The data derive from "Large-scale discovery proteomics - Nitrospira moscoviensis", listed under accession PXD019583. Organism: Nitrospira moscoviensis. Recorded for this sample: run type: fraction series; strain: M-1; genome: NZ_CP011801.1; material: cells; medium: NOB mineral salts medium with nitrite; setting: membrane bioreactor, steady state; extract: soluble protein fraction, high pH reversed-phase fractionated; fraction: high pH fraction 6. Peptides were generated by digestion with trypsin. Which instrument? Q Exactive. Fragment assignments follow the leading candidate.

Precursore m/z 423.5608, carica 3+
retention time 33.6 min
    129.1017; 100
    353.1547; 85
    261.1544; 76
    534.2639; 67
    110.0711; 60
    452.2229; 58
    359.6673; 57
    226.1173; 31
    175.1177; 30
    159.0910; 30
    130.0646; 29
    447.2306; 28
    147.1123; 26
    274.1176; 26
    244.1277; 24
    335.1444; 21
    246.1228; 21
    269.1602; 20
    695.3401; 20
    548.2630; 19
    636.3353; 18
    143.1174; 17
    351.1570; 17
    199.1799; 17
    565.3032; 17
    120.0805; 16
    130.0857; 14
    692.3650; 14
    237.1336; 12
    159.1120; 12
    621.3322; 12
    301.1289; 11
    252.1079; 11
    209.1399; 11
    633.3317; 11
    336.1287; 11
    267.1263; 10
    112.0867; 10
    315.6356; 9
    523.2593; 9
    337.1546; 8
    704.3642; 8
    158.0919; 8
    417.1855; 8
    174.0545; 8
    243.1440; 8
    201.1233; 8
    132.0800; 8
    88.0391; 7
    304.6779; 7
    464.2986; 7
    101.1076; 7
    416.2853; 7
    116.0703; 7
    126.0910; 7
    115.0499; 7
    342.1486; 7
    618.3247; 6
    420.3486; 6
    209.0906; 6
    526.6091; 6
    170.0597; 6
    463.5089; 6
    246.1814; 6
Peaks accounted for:
m/z 101.1076: Imm-K
m/z 110.0711: Imm-H
m/z 129.1017: y1-H2O
m/z 130.0857: y1-NH3
m/z 147.1123: y1
m/z 159.0910: Imm-W
m/z 209.1399: int. HV-CO
m/z 237.1336: int. HV
m/z 243.1440: y2-H2O
m/z 244.1277: y2-NH3
m/z 246.1228: int. SW-CO
m/z 252.1079: int. NH
m/z 261.1544: y2
m/z 274.1176: int. SW
m/z 301.1289: int. WN
m/z 335.1444: b3-H2O
m/z 336.1287: b3-NH3
m/z 353.1547: b3
m/z 447.2306: y3
m/z 452.2229: b4
m/z 534.2639: y4
m/z 565.3032: b5
m/z 618.3247: b6-H2O
m/z 633.3317: y5
m/z 636.3353: b6
m/z 704.3642: y6
Top hit: TNHVIAVSWNK, 99%
Formula: C57H89N17O16 | Theoretical neutral mass: 1267.6673 Da | Error: -5.3 ppm | Matched intensity: 61% | Backbone bonds with an ion: 8 of 10 | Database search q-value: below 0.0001